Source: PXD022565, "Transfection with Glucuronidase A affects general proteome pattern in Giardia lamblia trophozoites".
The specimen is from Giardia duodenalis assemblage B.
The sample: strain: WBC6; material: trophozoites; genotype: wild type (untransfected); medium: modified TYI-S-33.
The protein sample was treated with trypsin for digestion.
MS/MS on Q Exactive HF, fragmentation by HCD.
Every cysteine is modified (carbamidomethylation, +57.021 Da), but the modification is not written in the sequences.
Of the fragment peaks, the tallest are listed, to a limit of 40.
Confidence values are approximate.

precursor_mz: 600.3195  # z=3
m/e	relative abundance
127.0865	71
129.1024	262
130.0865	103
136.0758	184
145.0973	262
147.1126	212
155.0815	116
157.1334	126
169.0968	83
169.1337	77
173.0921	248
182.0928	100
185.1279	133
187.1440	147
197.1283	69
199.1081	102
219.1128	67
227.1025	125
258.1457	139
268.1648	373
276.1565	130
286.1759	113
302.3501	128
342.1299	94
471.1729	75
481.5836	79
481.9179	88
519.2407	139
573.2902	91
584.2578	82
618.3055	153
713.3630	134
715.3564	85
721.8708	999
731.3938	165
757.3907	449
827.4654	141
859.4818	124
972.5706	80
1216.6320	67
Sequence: ATIAPEDELKIVNEEK (prob. 99%)
Modified residues: none; Calculated mass: 1797.9360 Da; Bonds covered: 11 of 15; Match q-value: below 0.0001; Order not fixed by the main ion series: A1-T2, P5-E6, D7-E8, N13-E14
Peak identities: 129.1024 -> y(1)-H2O, 130.0865 -> y(1)-NH3, 145.0973 -> a(2), 147.1126 -> y(1), 155.0815 -> b(2)-H2O, 157.1334 -> int. IA-CO, 169.0968 -> int. AP, 173.0921 -> b(2), 185.1279 -> int. IA, 199.1081 -> int. PE-CO, 227.1025 -> int. PE, 258.1457 -> y(2)-H2O, 268.1648 -> b(3)-H2O, 276.1565 -> y(2), 286.1759 -> b(3), 342.1299 -> int. PED, 471.1729 -> int. PEDE, 519.2407 -> y(4), 584.2578 -> int. PEDEL, 618.3055 -> y(5), 713.3630 -> y(12)-NH3++, 721.8708 -> y(12)++, 731.3938 -> y(6), 757.3907 -> y(13)++, 859.4818 -> y(7), 972.5706 -> y(8), 1216.6320 -> y(10)